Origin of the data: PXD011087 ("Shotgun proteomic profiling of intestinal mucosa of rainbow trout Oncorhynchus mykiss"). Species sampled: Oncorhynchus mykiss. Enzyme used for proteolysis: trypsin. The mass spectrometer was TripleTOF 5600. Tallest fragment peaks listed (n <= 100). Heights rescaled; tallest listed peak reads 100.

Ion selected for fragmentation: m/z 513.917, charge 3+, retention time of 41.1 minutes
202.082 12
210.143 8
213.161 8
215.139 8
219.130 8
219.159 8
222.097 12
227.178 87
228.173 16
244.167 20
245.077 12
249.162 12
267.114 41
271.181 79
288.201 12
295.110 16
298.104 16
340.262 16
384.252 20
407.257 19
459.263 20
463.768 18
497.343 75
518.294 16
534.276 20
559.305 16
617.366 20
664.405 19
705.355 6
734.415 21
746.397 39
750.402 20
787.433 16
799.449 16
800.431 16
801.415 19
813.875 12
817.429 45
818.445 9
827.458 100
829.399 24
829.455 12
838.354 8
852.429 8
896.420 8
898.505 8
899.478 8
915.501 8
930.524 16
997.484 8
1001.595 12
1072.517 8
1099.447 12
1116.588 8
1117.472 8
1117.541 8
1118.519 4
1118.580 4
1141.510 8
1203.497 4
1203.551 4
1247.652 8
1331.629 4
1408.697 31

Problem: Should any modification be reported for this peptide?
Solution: No, nothing to report.

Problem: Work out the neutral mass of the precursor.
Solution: 1538.729 Da = 3 × (m/z − 1.00728).

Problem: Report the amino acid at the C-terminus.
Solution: The residue is lysine (K).

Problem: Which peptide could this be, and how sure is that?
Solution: MYEDALAENDKLK
Certainty: 99%
Alternative assignments: none close

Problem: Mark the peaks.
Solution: [(267.11, "a2"), (295.11, "b2"), (617.37, "y5"), (746.40, "y6"), (817.43, "y7"), (930.52, "y8"), (1116.59, "y10"), (1408.70, "y12")]

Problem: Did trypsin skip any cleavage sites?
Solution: After K11; 1 in total.

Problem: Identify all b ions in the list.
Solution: b2.

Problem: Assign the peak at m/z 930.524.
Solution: Peak m/z 930.524 -> y8: the last 8 residues (LAENDKLK), charge 1+.

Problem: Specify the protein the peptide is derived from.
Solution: cGMP-dependent protein kinase interacting domain-containing protein (GSONMT00059197001, A0A060XIW8), residues 233 to 245; it is shared, with other genes numbering 8.